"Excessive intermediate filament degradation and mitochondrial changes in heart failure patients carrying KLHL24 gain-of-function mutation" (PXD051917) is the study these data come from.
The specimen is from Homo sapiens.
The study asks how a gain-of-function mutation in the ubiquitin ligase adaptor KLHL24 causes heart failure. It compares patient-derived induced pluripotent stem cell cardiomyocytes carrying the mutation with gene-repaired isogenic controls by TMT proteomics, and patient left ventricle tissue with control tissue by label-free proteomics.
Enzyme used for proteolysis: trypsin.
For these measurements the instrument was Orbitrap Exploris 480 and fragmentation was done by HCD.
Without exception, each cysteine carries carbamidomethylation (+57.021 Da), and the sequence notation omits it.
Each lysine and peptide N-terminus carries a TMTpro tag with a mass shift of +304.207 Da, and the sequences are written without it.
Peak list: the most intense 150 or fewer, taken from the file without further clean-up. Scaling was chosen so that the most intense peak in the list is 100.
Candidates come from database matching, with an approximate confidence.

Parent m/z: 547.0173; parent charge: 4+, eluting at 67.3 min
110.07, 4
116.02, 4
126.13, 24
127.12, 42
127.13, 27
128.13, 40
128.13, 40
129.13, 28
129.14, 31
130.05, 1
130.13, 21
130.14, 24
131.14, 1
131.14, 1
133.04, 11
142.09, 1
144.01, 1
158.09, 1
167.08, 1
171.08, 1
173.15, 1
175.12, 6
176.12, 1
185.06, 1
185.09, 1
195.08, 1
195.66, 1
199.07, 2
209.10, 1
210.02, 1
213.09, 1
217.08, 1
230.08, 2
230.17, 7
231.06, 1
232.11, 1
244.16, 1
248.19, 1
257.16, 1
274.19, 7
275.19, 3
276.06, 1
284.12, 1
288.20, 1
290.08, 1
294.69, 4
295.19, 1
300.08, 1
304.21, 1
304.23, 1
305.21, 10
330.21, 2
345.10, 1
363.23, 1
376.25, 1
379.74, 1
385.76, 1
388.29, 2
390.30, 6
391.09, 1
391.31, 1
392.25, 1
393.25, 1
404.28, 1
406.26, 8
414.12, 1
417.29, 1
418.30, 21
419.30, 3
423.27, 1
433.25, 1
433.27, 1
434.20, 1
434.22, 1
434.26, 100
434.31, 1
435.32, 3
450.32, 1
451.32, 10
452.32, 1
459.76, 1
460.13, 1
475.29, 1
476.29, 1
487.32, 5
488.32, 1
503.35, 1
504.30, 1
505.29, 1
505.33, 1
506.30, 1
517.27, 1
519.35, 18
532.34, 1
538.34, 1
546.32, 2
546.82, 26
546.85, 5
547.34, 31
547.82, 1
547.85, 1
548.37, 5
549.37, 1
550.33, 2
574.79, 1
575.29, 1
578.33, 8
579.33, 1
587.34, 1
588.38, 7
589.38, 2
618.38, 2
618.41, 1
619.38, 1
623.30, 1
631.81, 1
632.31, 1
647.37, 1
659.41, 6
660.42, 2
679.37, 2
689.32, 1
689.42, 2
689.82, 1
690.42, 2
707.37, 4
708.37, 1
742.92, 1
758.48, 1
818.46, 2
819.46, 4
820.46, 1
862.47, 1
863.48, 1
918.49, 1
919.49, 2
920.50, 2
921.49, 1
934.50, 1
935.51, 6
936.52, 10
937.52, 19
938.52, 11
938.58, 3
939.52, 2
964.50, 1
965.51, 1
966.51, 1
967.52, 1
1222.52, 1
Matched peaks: 451.32 = y1; 588.38 = y2; 294.69 = y2^2+; 659.41 = y3; 330.21 = y3^2+; 758.48 = y4; 379.74 = y4^2+; 459.76 = y5^2+; 517.27 = y6^2+; 574.79 = y7^2+; 631.81 = y8^2+; 689.32 = y9^2+; 418.30 = b1; 578.33 = b2; 707.37 = b3; 623.30 = y8-NH3^2+; 390.30 = a1; 550.33 = a2; 679.37 = a3; 345.10 = internal DND; 391.09 = internal DDC; 460.13 = internal DNDD; 110.07 = Imm-H; 133.04 = Imm-C(cam); 305.21 = tag ion; 126.13 = reporter; 127.12 = reporter; 127.13 = reporter; 128.13 = reporter; 128.13 = reporter; 129.13 = reporter; 129.14 = reporter; 130.13 = reporter; 130.14 = reporter; 131.14 = reporter; 131.14 = reporter; 295.19 = y2^2+ M+1; 391.31 = a1 M+1; 419.30 = b1 M+1; 452.32 = y1 M+1; 575.29 = y7^2+ M+1; 579.33 = b2 M+1; 589.38 = y2 M+1; 632.31 = y8^2+ M+1; 660.42 = y3 M+1; 689.82 = y9^2+ M+1; 708.37 = b3 M+1
Peptide call: LCETDNDDCVAHK (firm, 99%)
Monoisotopic mass: 2184.0436 Da; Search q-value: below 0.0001; Observed mass: 2184.040 Da; Order taken from the database: none